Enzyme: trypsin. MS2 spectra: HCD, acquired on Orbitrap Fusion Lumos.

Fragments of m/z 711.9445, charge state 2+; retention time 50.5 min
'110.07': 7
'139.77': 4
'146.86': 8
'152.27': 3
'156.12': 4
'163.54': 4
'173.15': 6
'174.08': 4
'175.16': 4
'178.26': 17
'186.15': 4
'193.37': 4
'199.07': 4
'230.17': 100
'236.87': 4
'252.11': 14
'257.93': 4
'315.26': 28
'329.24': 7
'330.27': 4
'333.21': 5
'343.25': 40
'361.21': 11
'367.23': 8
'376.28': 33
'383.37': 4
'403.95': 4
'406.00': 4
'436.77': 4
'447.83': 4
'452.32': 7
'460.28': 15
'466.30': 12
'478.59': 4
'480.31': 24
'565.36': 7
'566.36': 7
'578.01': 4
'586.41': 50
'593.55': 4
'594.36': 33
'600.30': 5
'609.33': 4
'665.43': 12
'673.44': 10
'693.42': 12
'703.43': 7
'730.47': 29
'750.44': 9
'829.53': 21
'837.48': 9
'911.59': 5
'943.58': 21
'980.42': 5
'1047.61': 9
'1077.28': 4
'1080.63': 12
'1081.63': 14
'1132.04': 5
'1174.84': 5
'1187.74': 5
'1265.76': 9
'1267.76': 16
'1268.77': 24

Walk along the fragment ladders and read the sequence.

The precursor's neutral mass is 1421.874 Da, given m/z 711.9445 and charge 2+.

y ladder from the C-terminus, baseline water + proton = 19.018:
y1 376.28: +357.26 = K(+229.16)
y3 586.41: +210.13 = a mass that would fit L/I + P
y4 673.44: +87.03 = S
y5 730.47: +57.03 = G
y6 829.53: +99.06 = V
y7 943.58: +114.05 = N
y8 1080.63: +137.05 = H
Difference between MH+ and the last y ion: 342.25 = L/I with the terminal +229.16

The b ladder begins at 1.007 (a proton) and is read from the N-terminus:
b1 343.25: +342.24 = L/I with the terminal +229.16
b2 480.31: +137.06 = H
b3 594.36: +114.05 = N
b4 693.42: +99.06 = V
b5 750.44: +57.02 = G
b6 837.48: +87.04 = S
b8 1047.61: +210.13 = a mass that would fit L/I + P
Remainder from the last b ion to MH+ minus water: 357.26 = K(+229.16)

Putting the steps together: [TMT6plex]-LHNVGS[210.13 Da]K[TMT6plex]. This is not a full sequence. Mass does not tell L from I, so L stands for either.

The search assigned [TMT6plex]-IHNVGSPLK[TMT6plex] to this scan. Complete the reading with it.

210.13: PL, 210.137 by calculation
The peptide's calculated mass is 1421.876 Da.

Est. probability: 99%
Fragment assignments:
110.07 → immonium H
230.17 → tag ion
252.11 → int. HN
315.26 → a1
343.25 → b1
376.28 → y1
452.32 → a2
480.31 → b2
566.36 → a3
586.41 → y3
594.36 → b3
665.43 → a4
673.44 → y4
693.42 → b4
703.43 → parent-NH3^2
730.47 → y5
750.44 → b5
829.53 → y6
837.48 → b6
943.58 → y7
1047.61 → b8
1080.63 → y8
1081.63 → y8 13C